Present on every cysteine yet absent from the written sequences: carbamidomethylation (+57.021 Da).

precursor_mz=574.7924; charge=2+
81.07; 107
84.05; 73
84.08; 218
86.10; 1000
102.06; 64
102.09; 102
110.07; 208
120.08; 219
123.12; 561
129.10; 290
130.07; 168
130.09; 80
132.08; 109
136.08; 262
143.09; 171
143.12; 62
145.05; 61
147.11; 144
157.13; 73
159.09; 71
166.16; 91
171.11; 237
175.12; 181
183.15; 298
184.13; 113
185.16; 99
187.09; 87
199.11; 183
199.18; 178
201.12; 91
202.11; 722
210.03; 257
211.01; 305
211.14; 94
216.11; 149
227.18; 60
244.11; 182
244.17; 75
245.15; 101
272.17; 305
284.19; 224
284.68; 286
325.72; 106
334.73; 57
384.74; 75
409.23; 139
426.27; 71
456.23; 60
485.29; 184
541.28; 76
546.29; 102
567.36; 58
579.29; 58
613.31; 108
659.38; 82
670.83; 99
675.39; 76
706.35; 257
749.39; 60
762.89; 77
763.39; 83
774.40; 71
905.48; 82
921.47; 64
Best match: GWTEGVQLMK
How sure: 0.90
Mods: none | Molecular formula: C51H81N13O15S | Calculated monoisotopic mass: 1147.5696 Da | Explained intensity: 24% | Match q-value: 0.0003 | Source protein: peptidylprolyl isomerase (FKB5, D7FR20) | Position in protein: 207-216 | Precursor neutral mass: 1147.570 Da | Order not fixed by the main ion series: T3-E4, G5-M9
Interpreted peaks:
* 86.10 = immonium L/I
* 129.10 = y1-H2O
* 84.08 = immonium K-NH3
* 244.11 = b2
* 216.11 = a2
* 147.11 = y1
* 546.29 = y9++
* 905.48 = y8
* 130.09 = y1-NH3
* 675.39 = y6
* 84.05 = immonium E-H2O
* 159.09 = immonium W
* 102.06 = immonium E

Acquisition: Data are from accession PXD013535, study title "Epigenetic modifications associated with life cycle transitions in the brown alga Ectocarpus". The sample under study is from Ectocarpus siliculosus. Sample conditions: strain: Ec32; material: histones from isolated nuclei; extract: acid-extracted histones, SDS-PAGE gel band, protease digest. The protein sample was treated with trypsin for digestion. The spectra come from Q Exactive HF-X, and fragmentation was by HCD.